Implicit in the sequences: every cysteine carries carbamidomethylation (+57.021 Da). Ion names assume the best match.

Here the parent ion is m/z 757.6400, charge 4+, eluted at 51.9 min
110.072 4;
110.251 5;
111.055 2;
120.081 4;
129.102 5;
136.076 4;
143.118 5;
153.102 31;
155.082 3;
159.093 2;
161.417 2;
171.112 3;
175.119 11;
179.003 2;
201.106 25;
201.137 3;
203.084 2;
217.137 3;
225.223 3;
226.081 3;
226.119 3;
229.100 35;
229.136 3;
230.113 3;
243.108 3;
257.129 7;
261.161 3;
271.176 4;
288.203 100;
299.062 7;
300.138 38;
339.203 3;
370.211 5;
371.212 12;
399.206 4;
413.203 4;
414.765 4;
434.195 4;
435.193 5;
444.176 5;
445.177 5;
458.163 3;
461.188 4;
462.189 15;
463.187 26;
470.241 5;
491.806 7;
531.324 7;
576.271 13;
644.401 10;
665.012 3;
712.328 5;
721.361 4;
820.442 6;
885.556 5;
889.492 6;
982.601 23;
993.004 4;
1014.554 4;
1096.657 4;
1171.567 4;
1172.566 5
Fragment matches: y(1) 175.12; y(2) 288.20; y(4) 531.32; y(5) 644.40; y(7)++ 414.77; y(8) 885.56; y(9) 982.60; y(9)++ 491.81; y(10) 1096.66; y(15)++ 820.44; b(2) 229.10; b(3) 300.14; b(4) 399.21; b(5) 470.24; y(2)-NH3 271.18; a(2) 201.11; a(4) 371.21; internal-AV-CO 143.12; internal-PG 155.08; internal-AV 171.11; internal-MA 203.08; internal-PGA 226.12; internal-NQ 243.11; internal-PGAL 339.20; imm H 110.07; imm F 120.08; imm Y 136.08
Interpretation: PMAVAGANQYTFHLEATENPGALIKDIR, 90%
Modifications: none
Molecular formula: C134H211N37O41S
Theoretical neutral mass: 3026.5284 Da
From protein: Ribulose-phosphate 3-epimerase (RPE, Q96AT9)
Residues: 82-109
Species: Homo sapiens
Observed mass: 3026.531 Da

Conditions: This one is from Homo sapiens. Proteins were subjected to digestion with trypsin. Fragmentation was done with HCD.